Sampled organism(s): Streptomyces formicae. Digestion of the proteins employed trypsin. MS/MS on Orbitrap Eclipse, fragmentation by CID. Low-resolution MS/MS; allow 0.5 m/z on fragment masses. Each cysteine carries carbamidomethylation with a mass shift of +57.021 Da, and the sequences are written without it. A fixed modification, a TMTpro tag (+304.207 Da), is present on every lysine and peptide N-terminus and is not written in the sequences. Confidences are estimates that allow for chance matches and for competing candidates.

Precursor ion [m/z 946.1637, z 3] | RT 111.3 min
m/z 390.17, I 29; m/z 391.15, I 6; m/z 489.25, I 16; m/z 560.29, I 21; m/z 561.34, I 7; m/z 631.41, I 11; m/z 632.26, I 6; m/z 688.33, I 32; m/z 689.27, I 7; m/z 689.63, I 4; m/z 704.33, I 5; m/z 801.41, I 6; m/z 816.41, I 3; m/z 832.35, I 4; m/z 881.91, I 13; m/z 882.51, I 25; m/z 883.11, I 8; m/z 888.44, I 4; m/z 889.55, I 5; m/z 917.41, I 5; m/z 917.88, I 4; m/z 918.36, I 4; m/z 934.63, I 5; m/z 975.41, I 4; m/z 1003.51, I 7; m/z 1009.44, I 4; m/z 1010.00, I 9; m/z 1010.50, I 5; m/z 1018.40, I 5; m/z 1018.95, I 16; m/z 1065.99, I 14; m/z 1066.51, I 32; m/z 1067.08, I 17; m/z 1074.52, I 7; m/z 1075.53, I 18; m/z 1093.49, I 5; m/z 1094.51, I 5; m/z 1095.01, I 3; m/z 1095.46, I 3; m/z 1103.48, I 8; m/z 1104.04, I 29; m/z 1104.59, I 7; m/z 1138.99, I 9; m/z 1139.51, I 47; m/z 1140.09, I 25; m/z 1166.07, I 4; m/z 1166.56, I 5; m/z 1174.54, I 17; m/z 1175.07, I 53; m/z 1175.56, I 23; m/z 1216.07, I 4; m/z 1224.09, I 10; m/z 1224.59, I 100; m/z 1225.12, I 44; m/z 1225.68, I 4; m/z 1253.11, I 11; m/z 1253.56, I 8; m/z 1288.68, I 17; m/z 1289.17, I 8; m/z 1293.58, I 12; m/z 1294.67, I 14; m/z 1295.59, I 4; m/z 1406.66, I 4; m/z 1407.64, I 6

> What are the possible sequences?
- GVNGAENFSIIENLADSLGAAVGASR (99%)

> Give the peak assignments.
390.17 -> y4 | 391.15 -> y4 isotope | 489.25 -> y5 | 560.29 -> y6 | 561.34 -> y6 isotope | 631.41 -> y7 | 688.33 -> y8 | 689.27 -> y8 isotope | 801.41 -> y9 | 816.41 -> b13-H2O++ | 832.35 -> b6 | 881.91 -> b14++ | 888.44 -> y10 | 917.41 -> b15++ | 1003.51 -> y11 | 1009.44 -> b17-H2O++ | 1018.95 -> b17++ | 1066.51 -> b18-H2O++ | 1074.52 -> y12 | 1075.53 -> b8-H2O or b18++ | 1093.49 -> b8 | 1104.04 -> b19++ | 1139.51 -> b20++ | 1175.07 -> b21++ | 1224.59 -> b22++ | 1253.11 -> b23++ | 1293.58 -> b10 | 1406.66 -> b11